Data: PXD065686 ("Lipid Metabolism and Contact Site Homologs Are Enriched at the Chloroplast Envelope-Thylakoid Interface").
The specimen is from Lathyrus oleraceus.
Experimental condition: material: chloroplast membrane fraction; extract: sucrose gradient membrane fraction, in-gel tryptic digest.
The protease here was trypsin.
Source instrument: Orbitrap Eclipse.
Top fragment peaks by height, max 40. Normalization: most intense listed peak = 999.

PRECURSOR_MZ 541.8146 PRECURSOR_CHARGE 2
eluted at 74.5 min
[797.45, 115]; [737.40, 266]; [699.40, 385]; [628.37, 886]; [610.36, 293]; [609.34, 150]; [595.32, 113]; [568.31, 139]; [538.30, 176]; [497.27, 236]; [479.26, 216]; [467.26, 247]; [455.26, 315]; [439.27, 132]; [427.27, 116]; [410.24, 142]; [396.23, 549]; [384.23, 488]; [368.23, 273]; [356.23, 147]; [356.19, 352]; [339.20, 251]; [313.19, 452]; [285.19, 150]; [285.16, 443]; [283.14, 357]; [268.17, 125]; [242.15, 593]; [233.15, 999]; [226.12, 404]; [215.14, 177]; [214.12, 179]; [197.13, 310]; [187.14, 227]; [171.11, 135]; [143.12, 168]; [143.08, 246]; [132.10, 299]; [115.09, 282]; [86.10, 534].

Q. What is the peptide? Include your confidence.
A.
1. AAVAAAPQGLTI (secure, 99%)

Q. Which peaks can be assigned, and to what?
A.
y1 132.10
y2 233.15
y6 628.37
y7 699.40
b2 143.08
b3 242.15
b4 313.19
b5 384.23
b6 455.26
b9 737.40
y2-H2O 215.14
y6-H2O 610.36
a2 115.09
a4 285.19
a5 356.23
a6 427.27
int(AV-CO) 143.12
int(AV) 171.11
int(AAA) 214.12
int(PQ) 226.12
int(PQG) 283.14
int(PQGL) 396.23
int(PQGLT) 497.27
immonium L/I 86.10

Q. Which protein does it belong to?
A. RuBisCO large subunit-binding protein subunit alpha, chloroplastic (P08926, Pisum sativum), residues 576 to 587.

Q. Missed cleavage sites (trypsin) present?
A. No.